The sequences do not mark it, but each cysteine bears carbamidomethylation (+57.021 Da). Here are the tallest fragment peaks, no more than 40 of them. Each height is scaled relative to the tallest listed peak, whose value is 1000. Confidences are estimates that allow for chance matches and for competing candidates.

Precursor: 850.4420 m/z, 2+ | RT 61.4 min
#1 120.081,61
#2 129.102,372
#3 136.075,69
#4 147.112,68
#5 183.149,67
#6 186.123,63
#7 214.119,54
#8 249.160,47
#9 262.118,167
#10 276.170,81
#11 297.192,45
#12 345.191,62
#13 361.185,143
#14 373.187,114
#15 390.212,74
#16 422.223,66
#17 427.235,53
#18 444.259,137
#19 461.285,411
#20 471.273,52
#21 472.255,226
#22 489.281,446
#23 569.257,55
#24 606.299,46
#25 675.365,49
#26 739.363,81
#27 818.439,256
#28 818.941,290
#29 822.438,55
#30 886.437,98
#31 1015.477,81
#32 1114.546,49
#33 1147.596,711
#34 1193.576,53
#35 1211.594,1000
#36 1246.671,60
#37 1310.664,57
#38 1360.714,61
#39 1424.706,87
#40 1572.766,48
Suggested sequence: KFNVPVEFGLM(+15.99)SSTK (99%)
Modified residues: oxidation on M11 | Intensity explained: 91% | Backbone bonds with an ion: 10 of 14 | Protein match: Apolipophorins (100120378, A0A7M7G5E8) | Location: 2100-2114 | Observed mass: 1698.869 Da | Stretches of unproven order: K1-F2, G9-L10, S12-T14
Identified fragments:
147.112 → y1
422.223 → y4
569.257 → y5
739.363 → y7
886.437 → y8
1015.477 → y9
1114.546 → y10
1211.594 → y11
606.299 → y11^2+
1310.664 → y12
1424.706 → y13
276.170 → b2
390.212 → b3
489.281 → b4
129.102 → y1-18
675.365 → y7-64
361.185 → y7-18^2+
822.438 → y8-64
1147.596 → y11-64
1193.576 → y11-18
1246.671 → y12-64
1360.714 → y13-64
373.187 → b3-17
471.273 → b4-18
472.255 → b4-17
461.285 → a4
818.439 → parent-64^2+
186.123 → int. NV-28
214.119 → int. NV
262.118 → int. FN
120.081 → imm. F
818.941 → parent-64^2+ 13C

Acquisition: The sample derives from Nasonia vitripennis. Proteins were digested with trypsin. Tandem mass spectra were obtained on Q Exactive HF.